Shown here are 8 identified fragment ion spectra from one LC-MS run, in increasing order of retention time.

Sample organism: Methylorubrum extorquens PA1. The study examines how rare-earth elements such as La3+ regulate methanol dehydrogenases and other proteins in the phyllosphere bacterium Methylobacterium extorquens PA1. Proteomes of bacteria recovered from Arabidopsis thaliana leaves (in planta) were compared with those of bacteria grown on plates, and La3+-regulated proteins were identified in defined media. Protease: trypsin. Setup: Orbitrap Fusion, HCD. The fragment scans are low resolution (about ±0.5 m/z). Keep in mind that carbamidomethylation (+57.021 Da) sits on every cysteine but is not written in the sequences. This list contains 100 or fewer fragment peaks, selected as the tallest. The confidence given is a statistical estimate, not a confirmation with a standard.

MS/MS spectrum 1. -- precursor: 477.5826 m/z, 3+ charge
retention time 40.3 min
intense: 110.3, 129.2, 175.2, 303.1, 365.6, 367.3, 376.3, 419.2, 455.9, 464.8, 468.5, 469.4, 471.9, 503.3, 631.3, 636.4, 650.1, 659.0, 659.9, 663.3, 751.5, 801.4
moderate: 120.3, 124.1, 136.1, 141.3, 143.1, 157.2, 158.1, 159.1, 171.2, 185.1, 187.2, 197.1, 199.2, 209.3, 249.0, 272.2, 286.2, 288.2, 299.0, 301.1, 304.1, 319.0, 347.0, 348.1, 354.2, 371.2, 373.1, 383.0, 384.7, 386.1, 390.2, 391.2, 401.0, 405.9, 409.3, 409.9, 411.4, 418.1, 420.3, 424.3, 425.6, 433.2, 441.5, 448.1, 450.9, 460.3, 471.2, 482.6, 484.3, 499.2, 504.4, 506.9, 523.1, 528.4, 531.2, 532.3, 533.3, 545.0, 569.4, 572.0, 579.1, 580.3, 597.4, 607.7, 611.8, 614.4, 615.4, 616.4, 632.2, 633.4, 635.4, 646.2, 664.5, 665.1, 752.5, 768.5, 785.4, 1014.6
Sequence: RFDLMHQINTR, probability 99%
Precursor mass error: +0.8 ppm
Assigned peaks:
m/z 663.3: b5
m/z 471.9: parent-H2O^3+
m/z 631.3: y5
m/z 503.3: y4
m/z 464.8: b7^2+
m/z 175.2: y1
m/z 110.3: Imm-H
m/z 419.2: b3
m/z 129.2: a1
m/z 455.9: b7-H2O^2+
m/z 632.2: y5 isotope
m/z 532.3: b4
m/z 384.7: y6^2+
m/z 504.4: y4 isotope
m/z 390.2: y3
m/z 664.5: b5 isotope
m/z 506.9: y8^2+
m/z 158.1: y1-NH3
m/z 533.3: b4 isotope
m/z 286.2: b2-H2O
m/z 157.2: y1-H2O

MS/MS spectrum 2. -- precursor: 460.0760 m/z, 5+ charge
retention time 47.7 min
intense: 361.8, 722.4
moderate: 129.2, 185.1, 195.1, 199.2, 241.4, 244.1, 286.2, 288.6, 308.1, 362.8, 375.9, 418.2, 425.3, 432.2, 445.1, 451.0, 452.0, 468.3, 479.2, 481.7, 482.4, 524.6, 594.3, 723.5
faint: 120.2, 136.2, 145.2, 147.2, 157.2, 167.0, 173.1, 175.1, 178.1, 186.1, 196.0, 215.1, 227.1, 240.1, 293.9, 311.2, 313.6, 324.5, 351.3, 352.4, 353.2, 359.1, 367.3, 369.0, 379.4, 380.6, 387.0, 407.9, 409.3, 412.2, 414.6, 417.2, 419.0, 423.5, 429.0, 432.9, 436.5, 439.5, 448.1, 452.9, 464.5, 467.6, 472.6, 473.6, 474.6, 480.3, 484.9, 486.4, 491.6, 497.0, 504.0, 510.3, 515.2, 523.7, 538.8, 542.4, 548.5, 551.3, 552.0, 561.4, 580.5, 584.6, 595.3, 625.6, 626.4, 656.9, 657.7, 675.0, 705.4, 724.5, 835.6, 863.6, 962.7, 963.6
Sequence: GHIAKQDIVITTALIPGRPAPK, probability 99%
Precursor mass error: +0.4 ppm
Assigned peaks:
m/z 361.8: y7^2+
m/z 722.4: y7
m/z 723.5: y7 isotope
m/z 195.1: b2
m/z 418.2: y8^2+
m/z 481.7: b9^2+
m/z 308.1: b3
m/z 432.2: b8^2+
m/z 244.1: y2
m/z 375.9: b7^2+
m/z 129.2: y1-H2O
m/z 962.7: b9
m/z 963.6: b9 isotope
m/z 863.6: b8
m/z 147.2: y1
m/z 412.2: y4

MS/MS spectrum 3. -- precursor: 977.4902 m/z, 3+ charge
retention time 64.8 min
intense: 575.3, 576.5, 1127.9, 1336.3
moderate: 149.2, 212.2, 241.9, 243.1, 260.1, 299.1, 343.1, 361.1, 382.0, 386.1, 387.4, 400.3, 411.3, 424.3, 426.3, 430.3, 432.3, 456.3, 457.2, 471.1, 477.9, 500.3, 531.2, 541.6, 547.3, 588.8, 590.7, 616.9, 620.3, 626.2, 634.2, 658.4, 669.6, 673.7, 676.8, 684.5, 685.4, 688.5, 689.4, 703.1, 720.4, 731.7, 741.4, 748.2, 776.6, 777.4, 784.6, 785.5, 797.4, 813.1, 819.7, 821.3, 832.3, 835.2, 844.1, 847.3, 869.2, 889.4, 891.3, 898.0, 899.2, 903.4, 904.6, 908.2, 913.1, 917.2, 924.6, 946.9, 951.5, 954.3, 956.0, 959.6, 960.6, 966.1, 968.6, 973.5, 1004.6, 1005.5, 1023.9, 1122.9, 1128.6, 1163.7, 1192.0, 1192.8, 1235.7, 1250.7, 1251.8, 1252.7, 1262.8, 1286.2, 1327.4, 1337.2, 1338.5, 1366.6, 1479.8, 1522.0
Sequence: MQTTSGAPILRQDLGVEETAESDNIVR, probability 99%
Precursor mass error: +1.2 ppm
Assigned peaks:
m/z 1127.9: y20^2+
m/z 1336.3: y25^2+
m/z 260.1: b2
m/z 832.3: y7
m/z 343.1: b3-H2O
m/z 903.4: y8
m/z 835.2: b16^2+
m/z 387.4: y3
m/z 361.1: b3
m/z 966.1: y17^2+
m/z 531.2: b5-H2O
m/z 1004.6: y9

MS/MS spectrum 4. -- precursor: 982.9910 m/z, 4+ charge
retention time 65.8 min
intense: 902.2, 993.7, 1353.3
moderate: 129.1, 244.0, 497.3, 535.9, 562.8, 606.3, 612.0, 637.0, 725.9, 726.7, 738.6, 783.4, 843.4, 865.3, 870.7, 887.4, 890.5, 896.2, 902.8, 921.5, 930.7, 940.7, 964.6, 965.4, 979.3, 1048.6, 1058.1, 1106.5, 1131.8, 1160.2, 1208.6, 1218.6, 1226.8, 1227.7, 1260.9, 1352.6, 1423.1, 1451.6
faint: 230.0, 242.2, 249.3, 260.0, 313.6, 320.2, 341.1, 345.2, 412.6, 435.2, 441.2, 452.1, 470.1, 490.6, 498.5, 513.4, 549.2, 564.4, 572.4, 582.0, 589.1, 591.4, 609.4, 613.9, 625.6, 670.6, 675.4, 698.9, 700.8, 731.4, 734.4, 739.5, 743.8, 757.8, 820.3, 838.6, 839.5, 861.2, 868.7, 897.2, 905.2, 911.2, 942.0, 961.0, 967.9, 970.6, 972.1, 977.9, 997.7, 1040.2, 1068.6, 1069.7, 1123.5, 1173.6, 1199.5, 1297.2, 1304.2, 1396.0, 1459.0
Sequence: KLVGVQIMQAGTPSSNGFEGSLYNPNDGKTYSGSVTPK, probability 90%
Precursor mass error: +0.9 ppm
Assigned peaks:
m/z 902.2: y26^3+
m/z 1353.3: y13
m/z 725.9: y14^2+
m/z 1226.8: b12
m/z 244.0: y2
m/z 1208.6: b12-H2O
m/z 497.3: b5
m/z 738.6: b7
m/z 1227.7: b12 isotope
m/z 1352.6: y26^2+
m/z 129.1: y1-H2O
m/z 562.8: y11^2+
m/z 964.6: y18^2+ or b19-NH3^2+
m/z 1048.6: y20-H2O^2+
m/z 1106.5: y11-H2O
m/z 739.5: b7 isotope
m/z 249.3: b5^2+
m/z 675.4: y7
m/z 242.2: b2
m/z 345.2: y3
m/z 1068.6: b10
m/z 838.6: y8
m/z 613.9: b12^2+

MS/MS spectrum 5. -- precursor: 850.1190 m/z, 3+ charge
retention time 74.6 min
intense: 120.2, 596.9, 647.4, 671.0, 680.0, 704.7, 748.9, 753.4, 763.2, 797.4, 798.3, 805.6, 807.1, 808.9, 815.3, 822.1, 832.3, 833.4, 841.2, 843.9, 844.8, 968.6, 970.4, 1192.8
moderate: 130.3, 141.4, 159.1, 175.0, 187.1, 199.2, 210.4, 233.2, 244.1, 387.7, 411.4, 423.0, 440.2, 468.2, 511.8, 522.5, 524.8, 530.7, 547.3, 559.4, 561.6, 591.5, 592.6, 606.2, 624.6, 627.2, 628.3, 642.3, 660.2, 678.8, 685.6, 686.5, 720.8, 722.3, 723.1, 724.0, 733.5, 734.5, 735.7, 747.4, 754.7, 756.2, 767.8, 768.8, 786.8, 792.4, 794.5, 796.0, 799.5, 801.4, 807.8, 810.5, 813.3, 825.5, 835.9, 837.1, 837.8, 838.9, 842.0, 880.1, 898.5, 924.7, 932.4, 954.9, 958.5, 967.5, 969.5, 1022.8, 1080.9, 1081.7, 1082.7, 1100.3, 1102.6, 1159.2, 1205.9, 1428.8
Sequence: RPSVAIEPGDVAFLQYTGGTTGIAK, probability 98%
Precursor mass error: +0.7 ppm
Assigned peaks:
m/z 704.7: y8
m/z 596.9: b12^2+
m/z 805.6: y9
m/z 753.4: b7
m/z 1192.8: b12
m/z 647.4: y7
m/z 968.6: y10
m/z 120.2: Imm-F
m/z 561.6: b11^2+
m/z 624.6: b6
m/z 511.8: b10^2+
m/z 678.8: y13^2+
m/z 969.5: y10 isotope
m/z 440.2: b4
m/z 898.5: y18^2+

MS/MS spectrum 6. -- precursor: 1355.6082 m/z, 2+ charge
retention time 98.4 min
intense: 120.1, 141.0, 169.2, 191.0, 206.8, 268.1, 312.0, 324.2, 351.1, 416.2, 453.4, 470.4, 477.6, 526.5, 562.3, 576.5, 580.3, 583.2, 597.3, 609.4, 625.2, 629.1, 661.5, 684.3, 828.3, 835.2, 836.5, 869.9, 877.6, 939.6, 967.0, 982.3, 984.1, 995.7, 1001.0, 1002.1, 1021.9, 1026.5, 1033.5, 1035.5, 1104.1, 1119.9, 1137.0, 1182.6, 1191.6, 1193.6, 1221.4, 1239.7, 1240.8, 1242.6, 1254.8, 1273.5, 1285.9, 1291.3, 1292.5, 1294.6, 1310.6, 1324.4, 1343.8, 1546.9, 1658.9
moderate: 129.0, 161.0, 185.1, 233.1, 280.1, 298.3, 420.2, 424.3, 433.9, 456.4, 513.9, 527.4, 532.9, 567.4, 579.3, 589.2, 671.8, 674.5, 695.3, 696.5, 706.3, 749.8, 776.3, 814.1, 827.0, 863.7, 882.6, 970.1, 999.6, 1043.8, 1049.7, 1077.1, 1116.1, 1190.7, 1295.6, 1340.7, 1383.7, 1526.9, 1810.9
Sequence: FAVCFPNGCFAEAGGVSNELMTGFK, probability 90%
Precursor mass error: -0.3 ppm
Assigned peaks:
m/z 351.1: y3
m/z 1310.6: y13
m/z 1182.6: y11
m/z 583.2: y5
m/z 625.2: b5
m/z 1239.7: y12
m/z 1026.5: y9
m/z 1240.8: y12 isotope
m/z 191.0: a2
m/z 129.0: y1-H2O

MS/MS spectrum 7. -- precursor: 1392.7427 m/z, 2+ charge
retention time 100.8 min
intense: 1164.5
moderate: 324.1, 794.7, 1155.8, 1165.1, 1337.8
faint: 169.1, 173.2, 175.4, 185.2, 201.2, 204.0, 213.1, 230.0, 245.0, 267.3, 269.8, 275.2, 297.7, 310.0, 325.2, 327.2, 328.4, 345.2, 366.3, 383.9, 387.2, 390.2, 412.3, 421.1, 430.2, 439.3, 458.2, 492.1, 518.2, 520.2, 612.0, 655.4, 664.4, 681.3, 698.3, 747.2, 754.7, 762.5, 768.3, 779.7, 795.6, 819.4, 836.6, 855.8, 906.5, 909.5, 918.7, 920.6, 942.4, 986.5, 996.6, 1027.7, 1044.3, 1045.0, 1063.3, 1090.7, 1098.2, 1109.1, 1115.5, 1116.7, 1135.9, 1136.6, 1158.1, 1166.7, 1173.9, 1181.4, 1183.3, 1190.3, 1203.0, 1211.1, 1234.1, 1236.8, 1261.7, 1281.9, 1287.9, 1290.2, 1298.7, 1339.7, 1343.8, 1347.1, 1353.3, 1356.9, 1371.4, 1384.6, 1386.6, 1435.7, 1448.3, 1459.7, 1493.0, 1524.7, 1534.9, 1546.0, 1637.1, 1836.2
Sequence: SLSGLPPEPASLSGSGLVLIDLQNTYR, probability 90%
Precursor mass error: +0.1 ppm
Assigned peaks:
m/z 1164.5: y22^2+
m/z 794.7: y6
m/z 1135.9: y9
m/z 345.2: b4
m/z 1236.8: b13
m/z 909.5: y7
m/z 439.3: y3
m/z 201.2: b2
m/z 795.6: y6 isotope
m/z 664.4: y5-NH3
m/z 175.4: y1
m/z 173.2: a2

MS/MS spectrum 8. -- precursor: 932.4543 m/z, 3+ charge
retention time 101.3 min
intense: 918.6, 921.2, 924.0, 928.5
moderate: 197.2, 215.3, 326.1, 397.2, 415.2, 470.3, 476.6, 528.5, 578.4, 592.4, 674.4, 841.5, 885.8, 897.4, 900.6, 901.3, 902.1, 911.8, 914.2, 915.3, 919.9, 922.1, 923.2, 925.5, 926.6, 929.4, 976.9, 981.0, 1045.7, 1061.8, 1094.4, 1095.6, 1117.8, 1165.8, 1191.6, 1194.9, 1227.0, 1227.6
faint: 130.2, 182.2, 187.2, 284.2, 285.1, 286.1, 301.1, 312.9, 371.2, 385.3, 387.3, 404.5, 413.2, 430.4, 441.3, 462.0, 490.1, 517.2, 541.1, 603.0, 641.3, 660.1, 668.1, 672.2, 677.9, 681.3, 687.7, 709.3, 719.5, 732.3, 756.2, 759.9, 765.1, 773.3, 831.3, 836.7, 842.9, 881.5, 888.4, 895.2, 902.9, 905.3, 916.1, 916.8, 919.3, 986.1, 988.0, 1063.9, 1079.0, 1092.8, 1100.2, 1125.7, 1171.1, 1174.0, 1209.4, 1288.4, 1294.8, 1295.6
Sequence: LTEAMQVAPHFYLTVDCELDALMK, probability 99%
Precursor mass error: +1.1 ppm
Assigned peaks:
m/z 197.2: b2-H2O
m/z 976.9: y16^2+
m/z 1227.0: y21^2+
m/z 1061.8: y18^2+
m/z 326.1: b3-H2O
m/z 397.2: b4-H2O
m/z 415.2: b4
m/z 674.4: b6
m/z 215.3: b2
m/z 1094.4: y9
m/z 1095.6: y9 isotope
m/z 1125.7: y19^2+
m/z 1294.8: y11
m/z 187.2: a2
m/z 773.3: b7
m/z 1295.6: y11 isotope